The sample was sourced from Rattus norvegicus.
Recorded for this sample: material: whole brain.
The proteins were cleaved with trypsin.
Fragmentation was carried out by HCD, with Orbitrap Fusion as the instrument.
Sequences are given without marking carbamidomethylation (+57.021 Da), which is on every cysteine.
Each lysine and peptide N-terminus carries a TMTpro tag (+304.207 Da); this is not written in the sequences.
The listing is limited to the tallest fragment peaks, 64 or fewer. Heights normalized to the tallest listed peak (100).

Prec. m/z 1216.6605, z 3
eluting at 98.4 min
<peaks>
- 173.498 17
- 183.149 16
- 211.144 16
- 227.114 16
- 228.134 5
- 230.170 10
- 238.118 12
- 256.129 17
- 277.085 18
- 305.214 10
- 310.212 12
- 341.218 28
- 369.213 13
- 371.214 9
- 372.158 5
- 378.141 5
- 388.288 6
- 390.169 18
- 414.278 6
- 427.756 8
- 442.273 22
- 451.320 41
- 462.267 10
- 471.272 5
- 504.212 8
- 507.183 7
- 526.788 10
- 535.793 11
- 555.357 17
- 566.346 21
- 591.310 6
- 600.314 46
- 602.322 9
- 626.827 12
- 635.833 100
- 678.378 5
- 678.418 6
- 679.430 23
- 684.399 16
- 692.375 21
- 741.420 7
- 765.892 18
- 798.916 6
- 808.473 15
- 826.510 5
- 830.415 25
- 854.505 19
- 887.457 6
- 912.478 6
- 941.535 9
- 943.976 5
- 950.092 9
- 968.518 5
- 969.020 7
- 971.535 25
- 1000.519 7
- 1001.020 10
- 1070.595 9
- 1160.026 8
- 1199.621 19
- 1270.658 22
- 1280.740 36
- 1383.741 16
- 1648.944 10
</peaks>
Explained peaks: y1 +K 451.32; y2 +D 566.35; y3 +L 679.43; y4 +E 808.47; y5 +Y 971.54; y8 +PIV 1280.74; y12 1648.94; b1 +H 442.27; b2 +L 555.36; b3 +E 684.40; b4 +G 741.42; b4^2+ 371.21; b5 +L 854.51; b5^2+ 427.76; b6 +S 941.54; b6^2+ 471.27; b7^2+ +E 535.79; b8 +E 1199.62; b8^2+ 600.31; b9 +A 1270.66; b9^2+ 635.83; b10 +I 1383.74; b10^2+ 692.38; b11^2+ +M[Oxidation] 765.89; b12^2+ +E 830.42; b14^2+ +LN 943.98; b15^2+ +L 1000.52; b6-H2O^2+ 462.27; b7-H2O^2+ 526.79; b8-H2O^2+ 591.31; b9-H2O^2+ 626.83; a1 414.28; a5 826.51; LP-CO internal 183.15; LP internal 211.14; LN internal 228.13; PTG-H2O internal 238.12; PTG internal 256.13; M[Oxidation]E internal 277.09; PIV internal 310.21; LNL internal 341.22; LPTG internal 369.21; IM[Oxidation]E-H2O internal 372.16; IM[Oxidation]E internal 390.17; M[Oxidation]ELN internal 504.21; PIVYE internal 602.32; whole tag 305.21; b15^2+ 13C 1001.02
ID: HLEGLSEEAIM[Oxidation]ELNLPTGIPIVYELDK
P(correct): 99%
Next best: -
Elemental formula: C152[13C]14H269N33[15N]4O51S
Calculated mass: 3646.9665 Da
Error: -1.9 ppm
Matched intensity: 87%
Cleavages seen: 20 of 26
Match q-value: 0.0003
Organism: Rattus norvegicus
Precursor neutral mass: 3646.960 Da